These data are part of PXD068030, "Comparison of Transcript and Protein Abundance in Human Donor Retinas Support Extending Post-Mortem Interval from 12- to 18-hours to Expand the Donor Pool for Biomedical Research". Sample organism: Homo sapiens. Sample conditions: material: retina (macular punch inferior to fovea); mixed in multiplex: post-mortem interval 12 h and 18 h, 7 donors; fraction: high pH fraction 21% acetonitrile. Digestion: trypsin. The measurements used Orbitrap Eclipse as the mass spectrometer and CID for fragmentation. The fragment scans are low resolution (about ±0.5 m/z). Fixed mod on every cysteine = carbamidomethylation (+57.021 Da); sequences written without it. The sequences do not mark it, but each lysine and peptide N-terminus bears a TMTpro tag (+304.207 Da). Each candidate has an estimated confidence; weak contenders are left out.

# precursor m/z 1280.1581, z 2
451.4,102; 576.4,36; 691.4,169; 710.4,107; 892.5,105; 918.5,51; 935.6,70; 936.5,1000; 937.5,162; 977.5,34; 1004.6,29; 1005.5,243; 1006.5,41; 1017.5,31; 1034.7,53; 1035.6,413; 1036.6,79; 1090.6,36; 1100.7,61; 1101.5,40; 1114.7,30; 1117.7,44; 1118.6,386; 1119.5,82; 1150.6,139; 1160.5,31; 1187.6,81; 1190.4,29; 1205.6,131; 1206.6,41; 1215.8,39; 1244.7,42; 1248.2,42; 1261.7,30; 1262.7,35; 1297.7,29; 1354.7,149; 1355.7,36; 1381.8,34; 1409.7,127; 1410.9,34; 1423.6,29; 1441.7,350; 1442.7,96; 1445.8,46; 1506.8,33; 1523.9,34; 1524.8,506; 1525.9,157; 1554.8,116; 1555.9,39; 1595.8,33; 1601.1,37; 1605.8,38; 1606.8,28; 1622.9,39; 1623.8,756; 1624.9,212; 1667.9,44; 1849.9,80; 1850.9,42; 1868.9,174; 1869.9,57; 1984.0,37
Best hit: AAEDSNLISGFDVPEGSDK (0.99)
PTMs: only the fixed ones
Chemical formula: C98[13C]14H177N23[15N]4O40
Precursor mass error: +0.8 ppm
Matched intensity: 91%
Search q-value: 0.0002
Species: Homo sapiens
Fragment matches:
y1	451.4
y4	710.4
y6	936.5
y7	1035.6
y8	1150.6
y9	1297.7
y10	1354.7
y11	1441.7
y12	1554.8
y13	1667.9
y15	1868.9
y16	1984.0
b3	576.4
b4	691.4
b6	892.5
b7	1005.5
b8	1118.6
b9	1205.6
b10	1262.7
b11	1409.7
b12	1524.8
b13	1623.8
b15	1849.9
y6-H2O	918.5
y7-H2O	1017.5
y11-H2O	1423.6
b8-H2O	1100.7
b9-H2O	1187.6
b10-H2O	1244.7
b12-H2O	1506.8
b13-H2O	1605.8
a7	977.5
a8	1090.6
a11	1381.8
a13	1595.8
y6 isotope	937.5
b7 isotope	1006.5
y7 isotope	1036.6
b8 isotope	1119.5
b9 isotope	1206.6
y10 isotope	1355.7
b11 isotope	1410.9
y11 isotope	1442.7
b12 isotope	1525.9
y12 isotope	1555.9
b13 isotope	1624.9
y15 isotope	1869.9